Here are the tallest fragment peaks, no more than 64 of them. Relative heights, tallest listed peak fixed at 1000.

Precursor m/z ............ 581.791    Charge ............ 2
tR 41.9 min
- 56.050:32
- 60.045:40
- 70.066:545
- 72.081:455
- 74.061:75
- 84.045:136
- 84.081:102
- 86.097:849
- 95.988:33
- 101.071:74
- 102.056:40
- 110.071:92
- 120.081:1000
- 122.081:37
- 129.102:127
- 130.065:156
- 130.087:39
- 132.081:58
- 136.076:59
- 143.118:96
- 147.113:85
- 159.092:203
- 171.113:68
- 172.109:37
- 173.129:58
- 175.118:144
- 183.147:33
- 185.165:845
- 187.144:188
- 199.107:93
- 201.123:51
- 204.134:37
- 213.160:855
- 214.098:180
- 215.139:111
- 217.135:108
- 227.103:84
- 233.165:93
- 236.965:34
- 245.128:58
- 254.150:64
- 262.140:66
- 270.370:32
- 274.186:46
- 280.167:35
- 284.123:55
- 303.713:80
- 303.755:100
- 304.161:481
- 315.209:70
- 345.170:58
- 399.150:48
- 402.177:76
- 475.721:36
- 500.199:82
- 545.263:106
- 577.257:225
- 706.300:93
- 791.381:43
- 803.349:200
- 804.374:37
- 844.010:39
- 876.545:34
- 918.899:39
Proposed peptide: LVFPEGTDER (prob. 99%)
Molecular formula: C51H79N13O18 | Share of listed intensity explained: 68% | Backbone bonds with an ion: 6 of 9 | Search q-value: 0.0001 | Protein: Phosphate acetyltransferase (FTRO_0012470, A0A3F3H7Z1) | Residues: 18-27 | Organism: Fructobacillus tropaeoli | Measured neutral mass: 1161.567 Da
Fragment ions:
- 56.050:32 <?>
- 60.045:40 <?>
- 70.066:545 <imm. P>
- 72.081:455 <imm. V>
- 74.061:75 <imm. T>
- 84.045:136 <imm. E-18>
- 84.081:102 <?>
- 86.097:849 <imm. L/I>
- 95.988:33 <?>
- 101.071:74 <?>
- 102.056:40 <imm. E>
- 110.071:92 <?>
- 120.081:1000 <imm. F>
- 122.081:37 <?>
- 129.102:127 <?>
- 130.065:156 <?>
- 130.087:39 <?>
- 132.081:58 <?>
- 136.076:59 <?>
- 143.118:96 <?>
- 147.113:85 <?>
- 159.092:203 <?>
- 171.113:68 <?>
- 172.109:37 <?>
- 173.129:58 <?>
- 175.118:144 <y1>
- 183.147:33 <?>
- 185.165:845 <a2>
- 187.144:188 <?>
- 199.107:93 <internal-PE-28>
- 201.123:51 <?>
- 204.134:37 <?>
- 213.160:855 <b2>
- 214.098:180 <?>
- 215.139:111 <?>
- 217.135:108 <internal-FP-28>
- 227.103:84 <internal-PE>
- 233.165:93 <?>
- 236.965:34 <?>
- 245.128:58 <internal-FP>
- 254.150:64 <?>
- 262.140:66 <?>
- 270.370:32 <?>
- 274.186:46 <?>
- 280.167:35 <?>
- 284.123:55 <internal-PEG>
- 303.713:80 <?>
- 303.755:100 <?>
- 304.161:481 <y2>
- 315.209:70 <?>
- 345.170:58 <?>
- 399.150:48 <?>
- 402.177:76 <y7^2>
- 475.721:36 <?>
- 500.199:82 <internal-PEGTD>
- 545.263:106 <?>
- 577.257:225 <y5>
- 706.300:93 <y6>
- 791.381:43 <?>
- 803.349:200 <y7>
- 804.374:37 <?>
- 844.010:39 <?>
- 876.545:34 <?>
- 918.899:39 <?>

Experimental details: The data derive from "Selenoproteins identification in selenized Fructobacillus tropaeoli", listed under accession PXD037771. Origin (species): Fructobacillus tropaeoli. Sample details: strain: CRL 2034; material: cell-free extract; medium: MRSf; time: 24 h growth; extract: size-exclusion chromatography selenium peak fraction, trypsin digest. Enzyme: trypsin. The peptide ions were fragmented by HCD; the mass spectrometer was Q Exactive HF.